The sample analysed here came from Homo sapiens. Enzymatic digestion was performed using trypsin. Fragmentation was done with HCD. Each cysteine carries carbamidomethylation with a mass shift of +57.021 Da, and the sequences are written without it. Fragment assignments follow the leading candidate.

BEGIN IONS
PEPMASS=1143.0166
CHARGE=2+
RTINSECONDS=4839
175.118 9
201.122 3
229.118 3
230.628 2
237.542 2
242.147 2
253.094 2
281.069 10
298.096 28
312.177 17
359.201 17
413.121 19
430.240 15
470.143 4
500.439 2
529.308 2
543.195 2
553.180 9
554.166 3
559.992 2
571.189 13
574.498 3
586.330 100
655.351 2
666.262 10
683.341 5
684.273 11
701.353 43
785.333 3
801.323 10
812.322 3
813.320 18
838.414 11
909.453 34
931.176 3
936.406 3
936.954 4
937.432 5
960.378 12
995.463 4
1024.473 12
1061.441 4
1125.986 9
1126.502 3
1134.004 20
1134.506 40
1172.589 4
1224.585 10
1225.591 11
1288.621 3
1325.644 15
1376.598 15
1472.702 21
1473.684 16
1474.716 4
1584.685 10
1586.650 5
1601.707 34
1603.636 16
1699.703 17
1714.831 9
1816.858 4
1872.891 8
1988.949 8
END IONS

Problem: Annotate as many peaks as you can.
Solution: 175.118 is y1; 201.122 is SI internal; 229.118 is ID internal; 253.094 is HD internal; 298.096 is b2; 359.201 is y3; 413.121 is b3; 430.240 is y4; 470.143 is b4; 529.308 is y5; 543.195 is a5; 553.180 is b5-H2O; 571.189 is b5; 586.330 is y6; 666.262 is b6-H2O; 683.341 is y7-H2O; 684.273 is b6; 701.353 is y7; 813.320 is b7; 838.414 is y8; 909.453 is y9; 936.954 is y18++; 960.378 is b8; 1024.473 is y10; 1061.441 is b9; 1134.004 is precursor-H2O++; 1134.506 is precursor-NH3++; 1224.585 is y12; 1225.591 is y12 13C; 1325.644 is y13; 1472.702 is y14; 1584.685 is b14; 1699.703 is b15; 1714.831 is y16; 1872.891 is y18

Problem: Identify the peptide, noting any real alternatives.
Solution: CHDGTIEFTSIDAHN(deam)GVAPSR
Assignment confidence: near certain, 99%

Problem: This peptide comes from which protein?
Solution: Serine/threonine-protein kinase VRK1 (VRK1, Q99986), residues 220 to 240.

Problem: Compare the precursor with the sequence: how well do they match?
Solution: Expected m/z 1143.0162; deviation +0.3 ppm.